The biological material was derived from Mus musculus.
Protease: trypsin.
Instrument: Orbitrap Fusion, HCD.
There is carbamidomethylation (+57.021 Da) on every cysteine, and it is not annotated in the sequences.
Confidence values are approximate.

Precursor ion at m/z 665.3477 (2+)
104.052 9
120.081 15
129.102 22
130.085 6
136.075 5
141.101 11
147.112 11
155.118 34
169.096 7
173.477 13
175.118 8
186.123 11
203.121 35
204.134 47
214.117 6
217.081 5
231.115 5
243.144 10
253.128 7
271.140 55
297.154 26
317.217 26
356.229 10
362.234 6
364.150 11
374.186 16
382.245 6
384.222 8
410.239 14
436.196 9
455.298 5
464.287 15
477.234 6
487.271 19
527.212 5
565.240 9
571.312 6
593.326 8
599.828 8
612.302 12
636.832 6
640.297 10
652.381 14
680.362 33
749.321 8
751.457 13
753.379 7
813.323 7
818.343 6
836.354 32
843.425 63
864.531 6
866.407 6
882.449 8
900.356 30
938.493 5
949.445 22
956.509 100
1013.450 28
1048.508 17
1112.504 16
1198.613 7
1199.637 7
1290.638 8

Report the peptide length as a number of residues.
The peptide has 10 residues.

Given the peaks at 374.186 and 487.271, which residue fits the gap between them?
The spacing of 113.085 matches leucine or isoleucine (L/I), whose residue mass is 113.084.

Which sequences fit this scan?
MK[GG]LYSEFLGK, 0.99

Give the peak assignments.
y(1) 147.112
y(2) 204.134
y(3) 317.217
y(4) 464.287
y(5) 593.326
y(6) 680.362
y(7) 843.425
y(8) 956.509
y(9)^2 599.828
b(2) 374.186
b(3) 487.271
b(6) 866.407
y(1)-H2O 129.102
y(1)-NH3 130.085
y(2)-H2O 186.123
y(8)-H2O 938.493
internal-SEF 364.150
internal-SEFL 477.234
internal-YSEF 527.212
immonium M 104.052
immonium F 120.081
immonium Y 136.075

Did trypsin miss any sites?
It has none.

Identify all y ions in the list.
y1, y2, y3, y4, y5, y6, y7, y8 and y9.